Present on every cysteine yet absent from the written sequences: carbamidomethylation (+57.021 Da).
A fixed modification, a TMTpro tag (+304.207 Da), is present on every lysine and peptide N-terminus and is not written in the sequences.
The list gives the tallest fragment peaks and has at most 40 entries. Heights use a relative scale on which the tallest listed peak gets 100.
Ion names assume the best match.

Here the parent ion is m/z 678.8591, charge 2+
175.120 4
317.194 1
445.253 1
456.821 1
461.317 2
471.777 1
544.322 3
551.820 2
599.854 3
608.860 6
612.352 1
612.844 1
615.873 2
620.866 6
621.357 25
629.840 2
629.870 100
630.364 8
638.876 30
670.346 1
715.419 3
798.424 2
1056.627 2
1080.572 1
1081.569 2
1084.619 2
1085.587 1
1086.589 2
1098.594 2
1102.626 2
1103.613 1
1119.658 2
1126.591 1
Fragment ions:
- y1, 175.120
- y3, 317.194
- y4, 445.253
- y5, 544.322
- b1, 461.317
- y8-H3PO4, 798.424
- b4-H3PO4, 715.419
- b6-H3PO4++, 471.777
- b8-H3PO4, 1084.619
- precursor-H3PO4++, 629.870
- precursor-NH3++, 670.346
Candidate sequences:
  RANS[Phospho]VQAAR [90%]
Modifications: phosphorylation on S4
Formula: C46[13C]7H95N18[15N]2O19P
Error: +3.0 ppm
Matched intensity: 54%
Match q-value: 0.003
Protein match: Rabphilin-3A (Rph3a, P47708)
Protein positions: 268-276
Species: Mus musculus
Neutral mass: 1355.704 Da

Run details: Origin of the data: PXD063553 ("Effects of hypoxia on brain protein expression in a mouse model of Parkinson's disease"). This sample is of Mus musculus origin. The study tests whether chronic continuous hypoxia (11% oxygen) prevents neurodegeneration in a mouse Parkinson's disease model made by intrastriatal injection of alpha-synuclein preformed fibrils, with alpha-synuclein monomer as the control. Substantia nigra proteomes and phosphoproteomes from four groups (monomer or fibril injection, each under normoxia or hypoxia) were quantified by TMTpro multiplexing. Conditions of this sample: strain: C57BL/6J; material: substantia nigra; extract: phosphopeptide enrichment (Fe-NTA); method: TMTpro multiplex, Orbitrap LC-MS/MS; mixed conditions: alpha-synuclein monomer or preformed fibril injection, normoxia (21% oxygen) or hypoxia (11% oxygen). The digest was prepared with trypsin. Tandem mass spectra were obtained by HCD.